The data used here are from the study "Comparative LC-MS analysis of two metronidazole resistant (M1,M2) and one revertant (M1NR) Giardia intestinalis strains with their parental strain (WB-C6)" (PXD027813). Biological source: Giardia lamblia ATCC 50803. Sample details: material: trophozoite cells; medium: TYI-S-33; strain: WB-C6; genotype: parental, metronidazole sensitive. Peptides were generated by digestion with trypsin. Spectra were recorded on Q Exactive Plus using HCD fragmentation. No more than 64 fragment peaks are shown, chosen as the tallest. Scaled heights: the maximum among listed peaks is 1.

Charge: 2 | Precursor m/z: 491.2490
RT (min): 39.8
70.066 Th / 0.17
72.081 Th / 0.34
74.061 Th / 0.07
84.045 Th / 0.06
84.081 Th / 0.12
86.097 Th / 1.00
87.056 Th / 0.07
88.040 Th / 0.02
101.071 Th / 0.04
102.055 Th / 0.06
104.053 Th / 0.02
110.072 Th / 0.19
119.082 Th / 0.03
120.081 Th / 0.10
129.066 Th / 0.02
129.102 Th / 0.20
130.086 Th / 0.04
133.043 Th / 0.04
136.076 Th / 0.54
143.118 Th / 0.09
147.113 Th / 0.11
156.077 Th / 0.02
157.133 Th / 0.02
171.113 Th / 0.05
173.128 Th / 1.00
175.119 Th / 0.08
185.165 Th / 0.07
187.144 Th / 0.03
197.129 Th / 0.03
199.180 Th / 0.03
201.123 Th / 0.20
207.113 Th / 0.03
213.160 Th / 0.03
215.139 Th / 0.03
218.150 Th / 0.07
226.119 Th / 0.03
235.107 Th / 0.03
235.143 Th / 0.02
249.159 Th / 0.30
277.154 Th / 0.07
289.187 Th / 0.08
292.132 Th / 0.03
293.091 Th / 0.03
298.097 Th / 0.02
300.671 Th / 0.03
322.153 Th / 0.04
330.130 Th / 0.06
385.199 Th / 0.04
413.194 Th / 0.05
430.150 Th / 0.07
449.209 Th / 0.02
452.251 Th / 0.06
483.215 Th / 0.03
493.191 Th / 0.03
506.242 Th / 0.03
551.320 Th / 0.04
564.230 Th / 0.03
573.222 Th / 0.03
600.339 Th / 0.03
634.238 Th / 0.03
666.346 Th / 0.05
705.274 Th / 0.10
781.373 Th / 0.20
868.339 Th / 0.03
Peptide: SLDDVYAAK
How sure: 0.99
PTMs: none
Formula: C43H68N10O16
Mass error: +2.0 ppm
Share of listed intensity explained: 64%
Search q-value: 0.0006
Organism: Giardia intestinalis
Order taken from the database: S1-L2
Fragment matches:
147.113,y1
218.150,y2
289.187,y3
452.251,y4
551.320,y5
666.346,y6
781.373,y7
201.123,b2
129.102,y1-H2O
130.086,y1-NH3
173.128,a2
207.113,internal YA-CO
235.107,internal YA
330.130,internal DDV
493.191,internal DDVY
72.081,immonium V
84.081,immonium K-NH3
86.097,immonium L/I
88.040,immonium D
136.076,immonium Y